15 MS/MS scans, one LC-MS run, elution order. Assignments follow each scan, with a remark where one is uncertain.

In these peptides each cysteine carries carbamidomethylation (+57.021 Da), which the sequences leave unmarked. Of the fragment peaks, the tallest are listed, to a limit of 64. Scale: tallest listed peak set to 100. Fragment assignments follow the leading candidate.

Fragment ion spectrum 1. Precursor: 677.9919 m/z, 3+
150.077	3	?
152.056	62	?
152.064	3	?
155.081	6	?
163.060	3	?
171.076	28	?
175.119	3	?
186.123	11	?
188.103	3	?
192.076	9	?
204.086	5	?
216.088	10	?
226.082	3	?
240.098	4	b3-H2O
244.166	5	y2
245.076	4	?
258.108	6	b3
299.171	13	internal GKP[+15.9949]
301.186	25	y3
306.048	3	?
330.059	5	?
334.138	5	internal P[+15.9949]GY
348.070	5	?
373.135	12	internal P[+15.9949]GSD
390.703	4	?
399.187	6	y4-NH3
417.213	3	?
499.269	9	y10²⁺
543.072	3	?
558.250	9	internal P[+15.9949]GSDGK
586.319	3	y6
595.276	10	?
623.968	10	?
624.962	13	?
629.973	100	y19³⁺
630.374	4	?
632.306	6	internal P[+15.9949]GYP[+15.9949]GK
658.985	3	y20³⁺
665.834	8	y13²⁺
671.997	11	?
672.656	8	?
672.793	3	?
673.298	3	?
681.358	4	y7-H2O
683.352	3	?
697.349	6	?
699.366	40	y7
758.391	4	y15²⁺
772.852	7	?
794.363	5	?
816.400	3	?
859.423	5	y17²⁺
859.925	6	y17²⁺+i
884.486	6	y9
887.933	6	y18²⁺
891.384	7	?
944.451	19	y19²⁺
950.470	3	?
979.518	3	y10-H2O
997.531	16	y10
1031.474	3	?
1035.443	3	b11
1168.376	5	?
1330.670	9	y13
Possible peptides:
  GSP[+15.9949]GSDGKP[+15.9949]GYP[+15.9949]GKP[+15.9949]GLDGPK | 75%

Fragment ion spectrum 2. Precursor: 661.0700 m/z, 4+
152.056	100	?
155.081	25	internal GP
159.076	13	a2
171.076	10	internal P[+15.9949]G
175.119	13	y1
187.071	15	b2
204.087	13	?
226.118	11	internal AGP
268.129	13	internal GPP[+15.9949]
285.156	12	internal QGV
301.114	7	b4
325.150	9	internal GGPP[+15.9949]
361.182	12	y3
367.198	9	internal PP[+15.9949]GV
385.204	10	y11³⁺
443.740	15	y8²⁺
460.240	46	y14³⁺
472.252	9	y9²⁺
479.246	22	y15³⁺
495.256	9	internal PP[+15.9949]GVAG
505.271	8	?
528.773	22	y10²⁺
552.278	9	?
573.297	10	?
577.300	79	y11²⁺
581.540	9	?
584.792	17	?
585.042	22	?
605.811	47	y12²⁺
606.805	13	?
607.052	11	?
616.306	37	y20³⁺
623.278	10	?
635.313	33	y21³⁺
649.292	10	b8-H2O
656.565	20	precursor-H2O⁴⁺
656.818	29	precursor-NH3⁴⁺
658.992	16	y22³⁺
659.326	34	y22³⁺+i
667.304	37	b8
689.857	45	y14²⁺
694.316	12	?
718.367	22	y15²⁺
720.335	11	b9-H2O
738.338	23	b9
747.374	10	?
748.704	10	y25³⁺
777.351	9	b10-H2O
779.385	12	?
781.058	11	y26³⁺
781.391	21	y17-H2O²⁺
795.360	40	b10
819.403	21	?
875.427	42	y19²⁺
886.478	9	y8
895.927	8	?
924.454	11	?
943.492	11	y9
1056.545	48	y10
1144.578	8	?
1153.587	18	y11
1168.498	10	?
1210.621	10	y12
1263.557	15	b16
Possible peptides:
  GEGGPP[+15.9949]GVAGPP[+15.9949]GGSGPAGPP[+15.9949]GP[+15.9949]QGVKGER | 70%

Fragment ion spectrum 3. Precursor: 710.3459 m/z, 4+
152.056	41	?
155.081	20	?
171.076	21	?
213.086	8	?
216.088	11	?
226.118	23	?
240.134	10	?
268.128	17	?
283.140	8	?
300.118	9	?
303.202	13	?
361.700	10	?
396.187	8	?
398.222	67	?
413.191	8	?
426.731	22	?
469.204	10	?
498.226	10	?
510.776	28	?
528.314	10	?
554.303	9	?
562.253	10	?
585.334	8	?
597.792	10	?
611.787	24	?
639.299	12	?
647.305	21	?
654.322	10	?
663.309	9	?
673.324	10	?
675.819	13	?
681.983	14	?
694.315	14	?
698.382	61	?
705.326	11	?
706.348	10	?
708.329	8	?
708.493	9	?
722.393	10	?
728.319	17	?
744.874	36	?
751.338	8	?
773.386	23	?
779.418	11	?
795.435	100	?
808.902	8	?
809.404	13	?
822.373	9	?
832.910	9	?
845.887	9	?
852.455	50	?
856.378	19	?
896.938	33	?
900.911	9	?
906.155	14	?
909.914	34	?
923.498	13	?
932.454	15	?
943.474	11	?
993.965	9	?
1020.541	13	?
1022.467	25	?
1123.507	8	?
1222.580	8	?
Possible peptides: no reliable match

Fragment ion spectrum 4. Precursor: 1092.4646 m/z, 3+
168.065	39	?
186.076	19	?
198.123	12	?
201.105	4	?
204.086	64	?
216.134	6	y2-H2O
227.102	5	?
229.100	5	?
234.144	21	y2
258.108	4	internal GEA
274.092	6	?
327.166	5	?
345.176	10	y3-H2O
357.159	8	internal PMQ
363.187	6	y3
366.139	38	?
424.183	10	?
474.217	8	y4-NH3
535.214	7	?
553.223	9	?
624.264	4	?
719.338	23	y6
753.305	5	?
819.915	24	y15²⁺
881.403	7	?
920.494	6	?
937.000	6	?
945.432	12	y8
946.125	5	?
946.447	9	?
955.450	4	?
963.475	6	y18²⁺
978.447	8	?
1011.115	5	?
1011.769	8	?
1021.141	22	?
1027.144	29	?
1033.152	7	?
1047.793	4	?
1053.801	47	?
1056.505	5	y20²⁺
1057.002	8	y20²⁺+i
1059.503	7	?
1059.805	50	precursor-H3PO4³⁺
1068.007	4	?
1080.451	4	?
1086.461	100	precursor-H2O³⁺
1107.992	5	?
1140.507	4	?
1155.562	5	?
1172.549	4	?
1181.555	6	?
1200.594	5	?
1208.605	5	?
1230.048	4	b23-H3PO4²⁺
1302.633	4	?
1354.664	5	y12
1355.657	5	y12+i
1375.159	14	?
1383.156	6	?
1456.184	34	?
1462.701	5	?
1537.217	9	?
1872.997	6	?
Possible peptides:
  EDS[+79.9663]KEAEKS[+79.9663]GEATDGARPQALPEPMQESK | 75%

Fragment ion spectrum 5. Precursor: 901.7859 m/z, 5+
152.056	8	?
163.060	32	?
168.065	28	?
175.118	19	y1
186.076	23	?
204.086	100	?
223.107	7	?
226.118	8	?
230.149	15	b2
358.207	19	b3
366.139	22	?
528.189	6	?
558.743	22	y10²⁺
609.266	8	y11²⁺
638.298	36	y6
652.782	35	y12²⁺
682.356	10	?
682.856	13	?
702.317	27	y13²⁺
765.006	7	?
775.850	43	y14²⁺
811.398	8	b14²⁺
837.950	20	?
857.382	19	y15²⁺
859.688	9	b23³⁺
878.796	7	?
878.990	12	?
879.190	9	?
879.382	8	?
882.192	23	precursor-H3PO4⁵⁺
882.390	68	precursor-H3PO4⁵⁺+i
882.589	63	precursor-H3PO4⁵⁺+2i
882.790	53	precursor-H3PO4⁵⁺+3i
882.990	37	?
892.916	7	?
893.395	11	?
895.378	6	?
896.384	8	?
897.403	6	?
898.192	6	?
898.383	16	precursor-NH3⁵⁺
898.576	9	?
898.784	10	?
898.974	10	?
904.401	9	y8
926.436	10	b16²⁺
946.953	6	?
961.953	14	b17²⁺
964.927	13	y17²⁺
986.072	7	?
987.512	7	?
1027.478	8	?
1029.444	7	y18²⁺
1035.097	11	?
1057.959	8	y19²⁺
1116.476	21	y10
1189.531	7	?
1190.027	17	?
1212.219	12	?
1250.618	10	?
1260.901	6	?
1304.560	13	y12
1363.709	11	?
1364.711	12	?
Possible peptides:
  TKQPQENTTHVEEVTEAGDS[+79.9663]EGEQSYFVSTPDEHPGGHDR | 80%

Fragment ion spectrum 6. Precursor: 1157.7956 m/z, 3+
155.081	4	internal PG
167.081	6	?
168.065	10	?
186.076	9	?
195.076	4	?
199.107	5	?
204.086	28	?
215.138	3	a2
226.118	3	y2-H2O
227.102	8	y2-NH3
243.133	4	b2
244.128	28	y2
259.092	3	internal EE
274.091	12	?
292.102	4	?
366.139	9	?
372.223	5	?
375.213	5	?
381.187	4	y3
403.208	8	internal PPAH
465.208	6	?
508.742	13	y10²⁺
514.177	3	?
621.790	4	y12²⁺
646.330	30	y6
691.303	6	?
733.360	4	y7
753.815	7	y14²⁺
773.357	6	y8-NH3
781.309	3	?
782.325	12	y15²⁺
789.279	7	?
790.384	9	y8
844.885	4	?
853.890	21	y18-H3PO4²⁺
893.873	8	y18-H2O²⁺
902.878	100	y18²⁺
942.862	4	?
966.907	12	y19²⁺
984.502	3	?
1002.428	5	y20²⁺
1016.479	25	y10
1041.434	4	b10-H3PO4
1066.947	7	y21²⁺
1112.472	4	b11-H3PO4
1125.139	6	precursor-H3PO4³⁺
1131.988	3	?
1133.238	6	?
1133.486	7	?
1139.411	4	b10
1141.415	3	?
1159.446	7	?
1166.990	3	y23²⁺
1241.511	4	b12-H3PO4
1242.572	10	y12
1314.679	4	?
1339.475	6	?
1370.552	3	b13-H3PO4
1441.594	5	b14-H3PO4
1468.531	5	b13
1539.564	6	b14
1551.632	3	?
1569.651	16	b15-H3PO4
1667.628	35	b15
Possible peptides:
  LEEGVAS[+79.9663]DEEAEEAQPGSGPS[+79.9663]PEPEGSPPAHPQ | 85%
PTMs: phosphorylation on S7 and phosphorylation on S21
Monoisotopic mass: 3470.3712 Da
Mass error: -1.8 ppm

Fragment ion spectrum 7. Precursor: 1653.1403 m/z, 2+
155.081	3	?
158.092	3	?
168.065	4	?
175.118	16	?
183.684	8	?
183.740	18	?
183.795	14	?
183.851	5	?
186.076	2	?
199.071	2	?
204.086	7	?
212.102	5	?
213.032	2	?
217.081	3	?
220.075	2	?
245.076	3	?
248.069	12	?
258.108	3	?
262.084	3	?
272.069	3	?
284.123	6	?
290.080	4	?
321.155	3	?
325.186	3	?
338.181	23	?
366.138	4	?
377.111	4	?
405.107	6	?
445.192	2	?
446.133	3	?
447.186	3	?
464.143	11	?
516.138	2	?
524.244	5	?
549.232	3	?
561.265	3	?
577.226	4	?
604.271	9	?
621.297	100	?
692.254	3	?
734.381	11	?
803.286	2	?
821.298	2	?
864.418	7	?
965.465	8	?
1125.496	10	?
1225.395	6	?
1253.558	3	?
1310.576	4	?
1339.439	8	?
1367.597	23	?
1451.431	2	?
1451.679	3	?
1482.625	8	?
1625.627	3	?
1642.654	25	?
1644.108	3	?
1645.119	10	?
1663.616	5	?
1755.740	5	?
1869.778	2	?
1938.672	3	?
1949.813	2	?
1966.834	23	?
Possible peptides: no confident match

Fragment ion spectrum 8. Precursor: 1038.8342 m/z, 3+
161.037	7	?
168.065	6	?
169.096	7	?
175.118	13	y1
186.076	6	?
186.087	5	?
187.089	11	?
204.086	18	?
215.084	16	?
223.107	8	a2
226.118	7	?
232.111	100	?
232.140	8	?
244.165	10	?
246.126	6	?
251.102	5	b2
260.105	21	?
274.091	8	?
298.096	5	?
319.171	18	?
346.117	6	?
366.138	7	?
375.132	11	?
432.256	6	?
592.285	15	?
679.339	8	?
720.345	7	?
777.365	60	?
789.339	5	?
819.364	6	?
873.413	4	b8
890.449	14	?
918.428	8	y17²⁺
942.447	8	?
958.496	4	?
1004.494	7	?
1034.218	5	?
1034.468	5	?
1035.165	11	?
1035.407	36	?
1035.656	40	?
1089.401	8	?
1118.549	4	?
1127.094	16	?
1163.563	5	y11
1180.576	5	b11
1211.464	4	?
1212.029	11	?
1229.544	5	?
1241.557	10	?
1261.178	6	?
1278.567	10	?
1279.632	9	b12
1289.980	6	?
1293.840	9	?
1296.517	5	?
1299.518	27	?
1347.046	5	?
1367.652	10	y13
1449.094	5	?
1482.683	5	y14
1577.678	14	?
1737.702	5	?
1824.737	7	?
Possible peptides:
  SYIEVSHGLGHVPQQN[+0.9840]GFSGTSETANIQR | 75%

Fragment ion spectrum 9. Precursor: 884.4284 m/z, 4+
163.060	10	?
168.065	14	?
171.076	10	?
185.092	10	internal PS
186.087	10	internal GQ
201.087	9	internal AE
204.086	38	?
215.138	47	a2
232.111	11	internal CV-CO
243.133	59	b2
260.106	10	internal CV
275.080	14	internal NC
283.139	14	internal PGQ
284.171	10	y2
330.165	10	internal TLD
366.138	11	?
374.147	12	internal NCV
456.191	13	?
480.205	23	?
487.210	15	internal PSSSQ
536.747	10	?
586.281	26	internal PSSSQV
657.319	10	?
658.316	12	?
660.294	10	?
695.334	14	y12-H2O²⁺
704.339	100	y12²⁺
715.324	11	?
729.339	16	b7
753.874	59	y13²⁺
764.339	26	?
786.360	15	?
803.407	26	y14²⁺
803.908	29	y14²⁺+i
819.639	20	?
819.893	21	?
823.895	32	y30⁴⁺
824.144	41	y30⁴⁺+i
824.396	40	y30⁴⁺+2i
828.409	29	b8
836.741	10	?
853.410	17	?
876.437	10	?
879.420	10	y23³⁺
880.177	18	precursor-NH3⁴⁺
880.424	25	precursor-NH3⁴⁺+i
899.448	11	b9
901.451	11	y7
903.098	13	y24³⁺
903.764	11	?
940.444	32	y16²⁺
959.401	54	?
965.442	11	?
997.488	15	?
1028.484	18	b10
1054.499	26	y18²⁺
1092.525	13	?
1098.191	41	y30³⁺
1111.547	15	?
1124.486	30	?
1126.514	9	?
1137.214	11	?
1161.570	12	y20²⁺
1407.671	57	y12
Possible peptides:
  IEPSSSQVAEGQTLDLNCVVPGQSHAQVTW[+31.9898]HK | 35%

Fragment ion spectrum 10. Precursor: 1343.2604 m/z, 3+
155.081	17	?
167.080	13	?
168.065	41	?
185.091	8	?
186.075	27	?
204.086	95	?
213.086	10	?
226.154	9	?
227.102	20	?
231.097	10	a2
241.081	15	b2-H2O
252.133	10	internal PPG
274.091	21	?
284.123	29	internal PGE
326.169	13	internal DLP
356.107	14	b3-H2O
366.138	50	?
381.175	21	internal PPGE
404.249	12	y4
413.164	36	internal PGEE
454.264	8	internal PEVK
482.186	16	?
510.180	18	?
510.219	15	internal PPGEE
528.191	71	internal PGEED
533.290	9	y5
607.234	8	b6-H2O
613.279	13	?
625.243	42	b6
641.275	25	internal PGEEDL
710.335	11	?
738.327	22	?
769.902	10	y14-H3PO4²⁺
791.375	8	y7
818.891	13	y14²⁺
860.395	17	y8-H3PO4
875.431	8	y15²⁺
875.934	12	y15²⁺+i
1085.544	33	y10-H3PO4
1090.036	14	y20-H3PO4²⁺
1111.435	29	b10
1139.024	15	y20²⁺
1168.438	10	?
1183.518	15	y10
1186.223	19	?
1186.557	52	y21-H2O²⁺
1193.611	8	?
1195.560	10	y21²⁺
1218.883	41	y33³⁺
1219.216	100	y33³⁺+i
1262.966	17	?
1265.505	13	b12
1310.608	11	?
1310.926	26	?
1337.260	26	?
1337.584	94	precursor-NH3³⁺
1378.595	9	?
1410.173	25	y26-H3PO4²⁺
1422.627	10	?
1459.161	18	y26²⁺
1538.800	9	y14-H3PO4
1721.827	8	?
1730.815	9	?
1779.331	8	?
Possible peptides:
  EEDPPGEEDLPGEEDLPGEEDLPEVKPKS[+79.9663]EEEGSLK | 85%
PTMs: phosphorylation on S29
Monoisotopic mass: 4026.7518 Da
Mass error: +1.9 ppm

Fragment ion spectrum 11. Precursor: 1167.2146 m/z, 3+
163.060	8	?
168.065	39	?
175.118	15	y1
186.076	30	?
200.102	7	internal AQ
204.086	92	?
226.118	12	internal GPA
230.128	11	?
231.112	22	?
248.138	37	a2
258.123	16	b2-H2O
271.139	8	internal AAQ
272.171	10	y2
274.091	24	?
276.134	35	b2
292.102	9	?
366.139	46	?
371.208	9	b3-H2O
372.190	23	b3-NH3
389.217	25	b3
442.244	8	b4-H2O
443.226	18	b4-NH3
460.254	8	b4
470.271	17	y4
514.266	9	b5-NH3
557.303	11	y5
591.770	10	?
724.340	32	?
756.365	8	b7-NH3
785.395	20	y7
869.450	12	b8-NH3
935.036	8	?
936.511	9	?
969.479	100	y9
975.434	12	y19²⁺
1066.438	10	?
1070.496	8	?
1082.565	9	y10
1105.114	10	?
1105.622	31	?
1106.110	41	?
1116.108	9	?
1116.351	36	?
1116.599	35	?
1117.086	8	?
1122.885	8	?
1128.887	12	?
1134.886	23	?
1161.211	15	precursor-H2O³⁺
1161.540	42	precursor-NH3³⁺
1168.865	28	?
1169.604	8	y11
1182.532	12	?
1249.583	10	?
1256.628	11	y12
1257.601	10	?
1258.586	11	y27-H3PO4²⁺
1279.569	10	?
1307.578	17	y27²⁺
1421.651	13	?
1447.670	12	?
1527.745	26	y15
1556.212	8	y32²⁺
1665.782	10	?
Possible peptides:
  QFIAAQNLGPASGHGTPASS[+79.9663]PSSSSLPSPMSPTPR | 60%
  QFIAAQNLGPASGHGTPAS[+79.9663]SPSSSSLPSPMSPTPR | 15%
The doubt is over which residue is modified.

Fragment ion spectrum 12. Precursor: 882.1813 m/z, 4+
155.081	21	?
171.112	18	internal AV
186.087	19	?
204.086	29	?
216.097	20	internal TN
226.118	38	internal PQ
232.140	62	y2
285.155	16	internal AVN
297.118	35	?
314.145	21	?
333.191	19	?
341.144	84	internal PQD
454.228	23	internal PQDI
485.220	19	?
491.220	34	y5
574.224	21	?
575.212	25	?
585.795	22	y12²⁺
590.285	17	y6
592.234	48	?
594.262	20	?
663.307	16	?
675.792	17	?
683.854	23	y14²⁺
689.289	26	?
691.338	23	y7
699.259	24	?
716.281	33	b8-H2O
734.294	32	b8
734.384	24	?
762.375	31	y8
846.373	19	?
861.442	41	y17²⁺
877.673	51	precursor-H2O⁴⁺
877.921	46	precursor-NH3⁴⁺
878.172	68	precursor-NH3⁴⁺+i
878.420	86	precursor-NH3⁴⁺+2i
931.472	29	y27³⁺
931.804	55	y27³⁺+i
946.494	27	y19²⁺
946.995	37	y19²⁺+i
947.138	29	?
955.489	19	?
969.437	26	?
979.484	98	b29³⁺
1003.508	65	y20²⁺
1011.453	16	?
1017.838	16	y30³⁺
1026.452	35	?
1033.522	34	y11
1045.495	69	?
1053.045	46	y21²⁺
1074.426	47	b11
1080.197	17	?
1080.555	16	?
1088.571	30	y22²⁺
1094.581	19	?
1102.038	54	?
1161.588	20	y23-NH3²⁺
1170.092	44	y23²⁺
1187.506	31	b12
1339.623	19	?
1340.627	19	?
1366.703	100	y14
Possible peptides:
  SN[+0.9840]GTNTSAPQDIYAVNGIAFHPVHGTLATVGSDGR | 90%
  SNGTN[+0.9840]TSAPQDIYAVNGIAFHPVHGTLATVGSDGR | 10%
The doubt is over which residue is modified.
PTMs: deamidation on N2
Monoisotopic mass: 3524.6920 Da
Mass error: +1.1 ppm

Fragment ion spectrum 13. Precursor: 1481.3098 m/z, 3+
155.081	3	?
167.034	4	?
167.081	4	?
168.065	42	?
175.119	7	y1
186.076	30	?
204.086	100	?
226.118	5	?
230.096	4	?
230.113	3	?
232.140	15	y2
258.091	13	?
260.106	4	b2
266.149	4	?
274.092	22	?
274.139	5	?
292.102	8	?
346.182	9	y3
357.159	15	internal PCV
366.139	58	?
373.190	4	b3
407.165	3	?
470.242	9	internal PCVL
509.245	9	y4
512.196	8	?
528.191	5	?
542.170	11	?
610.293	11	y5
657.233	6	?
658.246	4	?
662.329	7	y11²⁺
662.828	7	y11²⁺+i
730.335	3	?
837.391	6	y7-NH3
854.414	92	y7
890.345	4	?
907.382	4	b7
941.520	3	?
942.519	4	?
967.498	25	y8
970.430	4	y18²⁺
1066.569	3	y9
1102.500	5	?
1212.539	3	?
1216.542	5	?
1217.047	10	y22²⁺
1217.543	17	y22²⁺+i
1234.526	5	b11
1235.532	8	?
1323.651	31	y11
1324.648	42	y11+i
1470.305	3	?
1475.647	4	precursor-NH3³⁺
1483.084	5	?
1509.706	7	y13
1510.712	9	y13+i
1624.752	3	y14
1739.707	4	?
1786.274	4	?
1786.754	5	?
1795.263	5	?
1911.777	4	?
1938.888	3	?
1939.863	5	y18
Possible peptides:
  QMLCTCLGNGVSCQETAVTQTYGGNSN[+0.9840]GEPCVLPFTYNGR | 80%

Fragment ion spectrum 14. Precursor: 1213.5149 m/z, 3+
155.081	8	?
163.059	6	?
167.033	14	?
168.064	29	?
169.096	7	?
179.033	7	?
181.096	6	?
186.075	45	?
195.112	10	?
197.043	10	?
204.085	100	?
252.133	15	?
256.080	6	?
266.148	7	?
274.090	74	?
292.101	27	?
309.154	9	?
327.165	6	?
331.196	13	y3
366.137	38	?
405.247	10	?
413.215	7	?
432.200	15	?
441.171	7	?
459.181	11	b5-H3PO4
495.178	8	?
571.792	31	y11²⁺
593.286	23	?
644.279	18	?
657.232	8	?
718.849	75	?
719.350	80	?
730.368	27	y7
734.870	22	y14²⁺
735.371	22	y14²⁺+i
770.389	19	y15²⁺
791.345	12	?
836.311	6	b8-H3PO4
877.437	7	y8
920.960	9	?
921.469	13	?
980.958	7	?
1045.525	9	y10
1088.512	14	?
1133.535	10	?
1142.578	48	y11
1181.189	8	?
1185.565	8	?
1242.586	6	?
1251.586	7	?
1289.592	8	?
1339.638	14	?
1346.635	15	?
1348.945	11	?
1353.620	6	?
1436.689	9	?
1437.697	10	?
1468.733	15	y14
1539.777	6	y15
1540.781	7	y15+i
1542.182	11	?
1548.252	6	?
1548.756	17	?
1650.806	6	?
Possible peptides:
  S[+79.9663]SSSQPVT[+79.9663]PVS[+79.9663]PVWS[+79.9663]PGVAPTQPPAFPTSNPSK | 45%
  SSSS[+79.9663]QPVT[+79.9663]PVS[+79.9663]PVWS[+79.9663]PGVAPTQPPAFPTSNPSK | 20%
  SS[+79.9663]SSQPVT[+79.9663]PVS[+79.9663]PVWS[+79.9663]PGVAPTQPPAFPTSNPSK | 10%
  SSS[+79.9663]SQPVT[+79.9663]PVS[+79.9663]PVWS[+79.9663]PGVAPTQPPAFPTSNPSK | 10%
The doubt is over which residue is modified.

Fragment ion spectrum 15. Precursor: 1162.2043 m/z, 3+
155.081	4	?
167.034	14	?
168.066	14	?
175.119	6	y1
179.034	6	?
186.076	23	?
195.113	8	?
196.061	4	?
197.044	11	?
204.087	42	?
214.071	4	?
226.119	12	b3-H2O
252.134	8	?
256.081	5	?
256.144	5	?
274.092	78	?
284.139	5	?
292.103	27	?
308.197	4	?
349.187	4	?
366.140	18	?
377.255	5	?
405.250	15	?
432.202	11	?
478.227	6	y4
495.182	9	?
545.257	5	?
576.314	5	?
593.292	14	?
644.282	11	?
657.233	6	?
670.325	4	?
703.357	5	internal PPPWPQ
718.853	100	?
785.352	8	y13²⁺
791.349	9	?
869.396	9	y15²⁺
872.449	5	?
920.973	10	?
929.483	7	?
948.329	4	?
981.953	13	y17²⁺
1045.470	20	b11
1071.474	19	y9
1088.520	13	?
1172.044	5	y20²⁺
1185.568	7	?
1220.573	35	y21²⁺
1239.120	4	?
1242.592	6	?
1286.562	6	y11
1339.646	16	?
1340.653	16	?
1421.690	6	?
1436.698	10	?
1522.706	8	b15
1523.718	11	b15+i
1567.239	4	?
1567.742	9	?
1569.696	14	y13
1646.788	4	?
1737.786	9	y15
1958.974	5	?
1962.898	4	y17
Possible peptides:
  GVSS[+79.9663]PIAGPAQPPPWPQPAPWSQPAFYDSSER | 60%
  GVS[+79.9663]SPIAGPAQPPPWPQPAPWSQPAFYDSSER | 25%
The doubt is over which residue is modified.

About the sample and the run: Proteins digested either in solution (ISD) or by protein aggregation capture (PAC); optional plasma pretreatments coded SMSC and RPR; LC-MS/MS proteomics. Enzyme: trypsin. These are HCD spectra.